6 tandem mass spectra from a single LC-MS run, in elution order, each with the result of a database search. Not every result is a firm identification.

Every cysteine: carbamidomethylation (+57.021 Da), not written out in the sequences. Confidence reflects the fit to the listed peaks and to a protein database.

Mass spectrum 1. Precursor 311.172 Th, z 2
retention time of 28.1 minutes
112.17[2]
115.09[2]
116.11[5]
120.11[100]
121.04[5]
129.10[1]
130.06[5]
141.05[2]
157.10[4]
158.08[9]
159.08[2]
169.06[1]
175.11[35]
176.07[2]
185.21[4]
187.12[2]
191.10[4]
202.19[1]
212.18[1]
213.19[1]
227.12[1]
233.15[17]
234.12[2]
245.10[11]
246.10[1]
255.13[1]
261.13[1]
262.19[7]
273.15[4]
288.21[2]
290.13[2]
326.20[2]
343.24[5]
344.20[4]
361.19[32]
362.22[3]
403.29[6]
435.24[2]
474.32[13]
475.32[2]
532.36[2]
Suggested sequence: no reliable match

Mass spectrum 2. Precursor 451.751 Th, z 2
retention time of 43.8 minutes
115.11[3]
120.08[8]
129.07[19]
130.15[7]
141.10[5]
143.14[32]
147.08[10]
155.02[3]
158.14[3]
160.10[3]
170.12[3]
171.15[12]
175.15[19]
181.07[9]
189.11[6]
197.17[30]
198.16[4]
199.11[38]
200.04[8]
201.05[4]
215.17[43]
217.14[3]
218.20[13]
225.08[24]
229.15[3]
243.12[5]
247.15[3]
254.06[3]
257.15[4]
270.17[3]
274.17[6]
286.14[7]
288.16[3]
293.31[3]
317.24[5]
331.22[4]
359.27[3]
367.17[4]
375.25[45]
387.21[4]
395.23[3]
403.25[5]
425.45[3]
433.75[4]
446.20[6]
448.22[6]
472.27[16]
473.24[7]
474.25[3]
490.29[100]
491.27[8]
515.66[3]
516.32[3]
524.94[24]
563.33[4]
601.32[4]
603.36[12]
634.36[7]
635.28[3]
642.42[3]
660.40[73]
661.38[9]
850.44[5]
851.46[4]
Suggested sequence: ELGLDTVR (90%) / EIGLDTVR (10%)
The sequence fits with Ile and with Leu.
Peak labels under the best match:
y1: 175.15
y2: 274.17
y3: 375.25
y4: 490.29
y5: 603.36
y6: 660.40
y7 2+: 387.21
b2: 243.12
y1-NH3: 158.14
y2-NH3: 257.15
y4-H2O: 472.27
y6-H2O: 642.42
b2-H2O: 225.08
b4-H2O: 395.23
a2: 215.17
a6: 601.32
y4 isotope: 491.27
y6 isotope: 661.38

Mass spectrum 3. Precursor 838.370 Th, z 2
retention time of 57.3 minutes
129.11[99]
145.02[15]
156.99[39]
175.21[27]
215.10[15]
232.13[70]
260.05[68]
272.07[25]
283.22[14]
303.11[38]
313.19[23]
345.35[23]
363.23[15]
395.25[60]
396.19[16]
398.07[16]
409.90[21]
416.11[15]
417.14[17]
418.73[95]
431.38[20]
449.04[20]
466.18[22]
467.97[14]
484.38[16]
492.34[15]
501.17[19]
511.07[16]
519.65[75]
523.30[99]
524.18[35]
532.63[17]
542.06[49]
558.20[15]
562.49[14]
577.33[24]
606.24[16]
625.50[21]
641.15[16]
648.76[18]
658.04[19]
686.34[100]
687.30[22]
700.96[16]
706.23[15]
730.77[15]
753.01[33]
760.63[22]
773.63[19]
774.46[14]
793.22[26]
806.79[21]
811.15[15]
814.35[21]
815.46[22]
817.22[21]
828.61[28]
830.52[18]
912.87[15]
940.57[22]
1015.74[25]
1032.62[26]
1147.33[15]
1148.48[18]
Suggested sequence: no peptide assigned

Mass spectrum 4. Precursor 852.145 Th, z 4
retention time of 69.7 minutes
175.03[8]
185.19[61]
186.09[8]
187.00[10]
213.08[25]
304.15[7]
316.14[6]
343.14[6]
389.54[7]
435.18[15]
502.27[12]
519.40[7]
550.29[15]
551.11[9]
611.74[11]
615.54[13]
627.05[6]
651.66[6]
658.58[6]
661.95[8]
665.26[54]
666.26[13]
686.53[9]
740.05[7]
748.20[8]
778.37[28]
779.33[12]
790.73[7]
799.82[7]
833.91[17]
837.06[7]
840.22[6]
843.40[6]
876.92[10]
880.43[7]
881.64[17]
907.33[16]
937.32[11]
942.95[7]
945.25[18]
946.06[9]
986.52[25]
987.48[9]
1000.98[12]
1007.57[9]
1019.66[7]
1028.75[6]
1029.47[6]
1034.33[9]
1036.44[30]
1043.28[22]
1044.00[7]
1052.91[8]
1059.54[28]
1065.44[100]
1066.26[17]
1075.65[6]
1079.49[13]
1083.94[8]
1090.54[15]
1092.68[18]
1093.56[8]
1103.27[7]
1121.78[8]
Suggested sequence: VLSSFDDARDEDGHRGTLIVGEEEIDDMER (99%)
Peak labels:
y1: 175.03
y2: 304.15
y3: 435.18
y4: 550.29
y5: 665.26
y6: 778.37
y7: 907.33
y8: 1036.44
y10 2+: 611.74
y23 3+: 881.64
y28 3+: 1065.44
b2: 213.08
b18 2+: 986.52
b19 2+: 1043.28
b20 2+: 1092.68
b23 3+: 833.91
b24 3+: 876.92
y18-H2O 2+: 1019.66
a2: 185.19
y5 isotope: 666.26
y6 isotope: 779.33

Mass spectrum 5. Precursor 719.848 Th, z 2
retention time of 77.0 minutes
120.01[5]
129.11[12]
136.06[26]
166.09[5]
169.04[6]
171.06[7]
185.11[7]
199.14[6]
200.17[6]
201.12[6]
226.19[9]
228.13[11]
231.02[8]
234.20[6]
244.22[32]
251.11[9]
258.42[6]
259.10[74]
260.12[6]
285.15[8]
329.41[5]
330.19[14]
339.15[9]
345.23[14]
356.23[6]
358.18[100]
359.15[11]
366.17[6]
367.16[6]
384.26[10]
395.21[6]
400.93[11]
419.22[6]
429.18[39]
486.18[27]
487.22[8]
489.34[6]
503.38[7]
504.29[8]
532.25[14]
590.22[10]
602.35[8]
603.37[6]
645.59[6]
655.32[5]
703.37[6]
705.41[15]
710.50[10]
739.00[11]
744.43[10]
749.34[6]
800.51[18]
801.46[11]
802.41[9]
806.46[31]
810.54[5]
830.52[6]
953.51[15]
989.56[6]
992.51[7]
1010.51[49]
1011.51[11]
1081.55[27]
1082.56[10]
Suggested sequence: DGGQAGPAFFGRMK (60%)
Peak labels:
y8: 953.51
y9: 1010.51
y10: 1081.55
b4: 358.18
b5: 429.18
b6: 486.18
y1-H2O: 129.11
y9-H2O: 992.51
a4: 330.19
F immonium: 120.01
b4 isotope: 359.15
b6 isotope: 487.22
y9 isotope: 1011.51
y10 isotope: 1082.56

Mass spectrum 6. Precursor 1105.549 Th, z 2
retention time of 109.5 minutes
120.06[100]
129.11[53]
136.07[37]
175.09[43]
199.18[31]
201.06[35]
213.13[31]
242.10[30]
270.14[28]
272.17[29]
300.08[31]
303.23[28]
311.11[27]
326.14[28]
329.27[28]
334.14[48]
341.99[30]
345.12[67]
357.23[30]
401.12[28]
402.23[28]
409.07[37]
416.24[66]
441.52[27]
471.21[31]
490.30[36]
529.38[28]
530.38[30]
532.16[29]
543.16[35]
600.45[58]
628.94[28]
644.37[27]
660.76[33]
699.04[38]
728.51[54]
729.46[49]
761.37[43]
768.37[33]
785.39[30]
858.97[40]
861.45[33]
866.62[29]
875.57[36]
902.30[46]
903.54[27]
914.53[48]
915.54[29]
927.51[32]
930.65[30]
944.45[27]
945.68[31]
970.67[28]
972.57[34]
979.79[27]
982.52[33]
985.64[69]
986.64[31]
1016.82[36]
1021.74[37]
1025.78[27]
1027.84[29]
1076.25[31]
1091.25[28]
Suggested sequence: ADFLNDSDTVFAWQALAGIR (99%)
Peak labels:
y1: 175.09
y3: 345.12
y4: 416.24
y5: 529.38
y6: 600.45
y7: 728.51
y8: 914.53
y9: 985.64
b3: 334.14
y2-H2O: 270.14
F immonium: 120.06
y8 isotope: 915.54
y9 isotope: 986.64

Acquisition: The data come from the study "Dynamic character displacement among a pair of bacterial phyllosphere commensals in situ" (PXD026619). Organisms in this study: Rhizobium sp. Leaf68 and Sphingomonas sp. Leaf257. The enzyme used for digestion was trypsin. Instrument: Orbitrap Fusion, HCD. Fragments were measured at unit resolution, so match them within 0.5 m/z.